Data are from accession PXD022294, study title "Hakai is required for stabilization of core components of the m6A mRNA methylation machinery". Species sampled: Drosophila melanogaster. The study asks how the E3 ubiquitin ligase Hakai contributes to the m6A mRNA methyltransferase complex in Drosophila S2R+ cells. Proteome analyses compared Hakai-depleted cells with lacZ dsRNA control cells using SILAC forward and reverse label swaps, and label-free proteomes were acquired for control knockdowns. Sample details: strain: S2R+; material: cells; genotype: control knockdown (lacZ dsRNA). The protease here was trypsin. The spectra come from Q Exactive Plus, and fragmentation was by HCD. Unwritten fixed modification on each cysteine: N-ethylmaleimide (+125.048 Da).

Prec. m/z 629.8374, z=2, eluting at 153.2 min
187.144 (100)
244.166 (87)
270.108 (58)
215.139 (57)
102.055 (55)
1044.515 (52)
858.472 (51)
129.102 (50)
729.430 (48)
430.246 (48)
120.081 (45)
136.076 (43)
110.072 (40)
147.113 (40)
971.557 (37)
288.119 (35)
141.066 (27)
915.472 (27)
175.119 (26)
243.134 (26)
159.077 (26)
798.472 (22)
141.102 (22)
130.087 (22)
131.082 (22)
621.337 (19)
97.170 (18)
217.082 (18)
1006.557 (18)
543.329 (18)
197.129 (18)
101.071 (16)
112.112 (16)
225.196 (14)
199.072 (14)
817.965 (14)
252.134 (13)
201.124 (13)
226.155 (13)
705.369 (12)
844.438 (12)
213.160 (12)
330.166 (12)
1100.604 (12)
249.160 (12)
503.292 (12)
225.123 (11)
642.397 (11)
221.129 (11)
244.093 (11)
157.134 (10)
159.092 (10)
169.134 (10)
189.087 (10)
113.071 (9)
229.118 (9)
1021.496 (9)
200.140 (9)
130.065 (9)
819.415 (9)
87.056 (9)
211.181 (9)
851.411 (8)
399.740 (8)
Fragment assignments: 147.11 is y1 | 244.17 is y2 | 430.25 is y3 | 543.33 is y4 | 642.40 is y5 | 729.43 is y6 | 858.47 is y7 | 971.56 is y8 | 1100.60 is y9 | 159.08 is b2 | 288.12 is b3 | 129.10 is y1-H2O | 130.09 is y1-NH3 | 226.16 is y2-H2O | 141.07 is b2-H2O | 270.11 is b3-H2O | 131.08 is a2 | 330.17 is int SEL | 102.06 is E immonium | 159.09 is W immonium
Candidate: ASELESVIWPK [very high]
Molecular formula: C58H91N13O18; Calculated monoisotopic mass: 1257.6605 Da; Precursor error: -0.2 ppm; Backbone bonds with an ion: 9 of 10; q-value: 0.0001; Species: Drosophila melanogaster; Precursor neutral mass: 1257.660 Da; Order not fixed by the main ion series: A1-S2